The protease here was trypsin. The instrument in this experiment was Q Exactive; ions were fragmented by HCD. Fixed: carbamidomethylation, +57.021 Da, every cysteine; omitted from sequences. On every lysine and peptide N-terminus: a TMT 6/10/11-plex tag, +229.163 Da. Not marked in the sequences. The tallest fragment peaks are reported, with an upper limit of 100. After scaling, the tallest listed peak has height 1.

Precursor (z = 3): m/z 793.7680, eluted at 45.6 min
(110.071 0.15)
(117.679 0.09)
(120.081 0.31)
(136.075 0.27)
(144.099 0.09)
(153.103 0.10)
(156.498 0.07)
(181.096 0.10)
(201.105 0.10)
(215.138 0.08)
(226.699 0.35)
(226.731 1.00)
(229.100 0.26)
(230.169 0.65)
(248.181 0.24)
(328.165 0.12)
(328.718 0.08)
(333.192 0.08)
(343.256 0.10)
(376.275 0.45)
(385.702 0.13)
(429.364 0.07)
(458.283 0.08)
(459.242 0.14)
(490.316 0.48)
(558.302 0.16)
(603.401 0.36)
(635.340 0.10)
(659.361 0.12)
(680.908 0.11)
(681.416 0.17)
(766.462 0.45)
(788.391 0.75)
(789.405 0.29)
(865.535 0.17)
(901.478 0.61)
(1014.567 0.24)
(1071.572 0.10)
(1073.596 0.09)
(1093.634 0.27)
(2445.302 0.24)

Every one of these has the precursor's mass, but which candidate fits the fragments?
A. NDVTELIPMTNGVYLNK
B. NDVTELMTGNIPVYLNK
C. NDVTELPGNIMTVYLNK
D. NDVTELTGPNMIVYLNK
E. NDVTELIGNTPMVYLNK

Which one? E, NDVTELIGNTPMVYLNK.

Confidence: firm
Matched peaks:
m/z 136.08: imm. Y
m/z 201.11: int PM-CO
m/z 229.10: int PM
m/z 230.17: intact tag
m/z 328.17: int PMV
m/z 376.28: y1
m/z 459.24: b2
m/z 490.32: y2
m/z 558.30: b3
m/z 603.40: y3
m/z 659.36: b4
m/z 766.46: y4
m/z 788.39: b5
m/z 789.41: b5 M+1
m/z 865.54: y5
m/z 901.48: b6
m/z 1014.57: b7
m/z 1071.57: b8
m/z 1093.63: y7